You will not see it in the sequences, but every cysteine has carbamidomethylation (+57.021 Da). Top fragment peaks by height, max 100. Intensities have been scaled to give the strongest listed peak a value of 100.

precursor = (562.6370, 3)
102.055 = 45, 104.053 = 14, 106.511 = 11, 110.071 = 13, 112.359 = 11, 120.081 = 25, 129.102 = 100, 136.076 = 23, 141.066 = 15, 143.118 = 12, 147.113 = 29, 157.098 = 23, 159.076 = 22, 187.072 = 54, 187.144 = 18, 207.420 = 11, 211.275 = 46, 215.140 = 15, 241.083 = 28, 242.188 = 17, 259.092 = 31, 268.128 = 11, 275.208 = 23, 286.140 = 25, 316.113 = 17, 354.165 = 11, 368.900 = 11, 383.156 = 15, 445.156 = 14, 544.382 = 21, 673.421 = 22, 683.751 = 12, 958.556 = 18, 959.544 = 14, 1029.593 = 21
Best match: VGEEELADAVEGVLKK
Match confidence: 0.99
Not ruled out: n/a
Modifications: none
Chemical formula: C73H124N18O27
Mass error: +0.5 ppm
Share of listed intensity explained: 46%
Cleavages seen: 8 of 15
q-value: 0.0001
Source protein: Gamma-glutamate-cysteine ligase (gshA, Q0KEU8)
Protein positions: 251-266
Protein's organism: Cupriavidus necator
Residues the ladder does not order: V1-G2, E4-L6, D8-V10, G12-L14
Explained peaks:
y1	147.113
y2	275.208
y5	544.382
y6	673.421
y9	958.556
y10	1029.593
b2	157.098
b3	286.140
b3-H2O	268.128
a2	129.102
internal GEE	316.113
internal GEEE	445.156
imm. E	102.055

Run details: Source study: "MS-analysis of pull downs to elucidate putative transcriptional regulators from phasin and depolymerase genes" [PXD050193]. The biological source of the sample is Cupriavidus necator H16. Sample details: strain: Re2058/pCB113 (derived from H16); material: promoter pull-down eluate from crude protein extract; medium: mineral salts medium with canola oil and urea; treatment: promoter DNA pull-down. Proteolytic enzyme: trypsin. The instrument used was Q Exactive HF. Processing: isotope clusters collapsed and converted to charge 1; other peaks left as measured.